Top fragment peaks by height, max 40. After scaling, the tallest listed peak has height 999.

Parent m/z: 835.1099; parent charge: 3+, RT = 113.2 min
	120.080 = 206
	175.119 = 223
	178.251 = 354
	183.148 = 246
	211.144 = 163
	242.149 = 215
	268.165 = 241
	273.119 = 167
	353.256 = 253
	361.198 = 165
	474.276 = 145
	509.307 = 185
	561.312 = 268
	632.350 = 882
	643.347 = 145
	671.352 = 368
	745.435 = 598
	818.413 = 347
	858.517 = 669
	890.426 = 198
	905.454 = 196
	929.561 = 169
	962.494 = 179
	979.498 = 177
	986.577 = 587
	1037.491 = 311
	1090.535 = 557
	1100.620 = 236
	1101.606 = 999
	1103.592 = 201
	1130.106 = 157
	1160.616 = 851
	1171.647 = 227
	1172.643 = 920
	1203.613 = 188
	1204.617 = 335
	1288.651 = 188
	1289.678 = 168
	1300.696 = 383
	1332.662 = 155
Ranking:
- KQDWIFSGQLQAN[+0.9840]GALIASLWR [95%]
Mods: deamidation on N13 | Formula: C115H175N31O32 | Precursor neutral mass: 2502.308 Da
Annotated peaks:
	120.080 = 206 = b2-H2O 2+
	175.119 = 223 = y1
	178.251 = 354 = none
	183.148 = 246 = none
	211.144 = 163 = none
	242.149 = 215 = int(QL)
	268.165 = 241 = none
	273.119 = 167 = int(SGQ)
	353.256 = 253 = none
	361.198 = 165 = y2
	474.276 = 145 = y3
	509.307 = 185 = none
	561.312 = 268 = y4
	632.350 = 882 = y5
	643.347 = 145 = none
	671.352 = 368 = b5
	745.435 = 598 = y6
	818.413 = 347 = b6
	858.517 = 669 = y7
	890.426 = 198 = none
	905.454 = 196 = b7
	929.561 = 169 = y8
	962.494 = 179 = none
	979.498 = 177 = none
	986.577 = 587 = y9
	1037.491 = 311 = none
	1090.535 = 557 = b9
	1100.620 = 236 = none
	1101.606 = 999 = y10
	1103.592 = 201 = none
	1130.106 = 157 = none
	1160.616 = 851 = none
	1171.647 = 227 = none
	1172.643 = 920 = y11
	1203.613 = 188 = b10
	1204.617 = 335 = none
	1288.651 = 188 = none
	1289.678 = 168 = none
	1300.696 = 383 = y12
	1332.662 = 155 = none

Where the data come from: Recorded for this sample: organism: Saccharomyces cerevisiae. The proteins had been digested by trypsin. Dissociation method: HCD.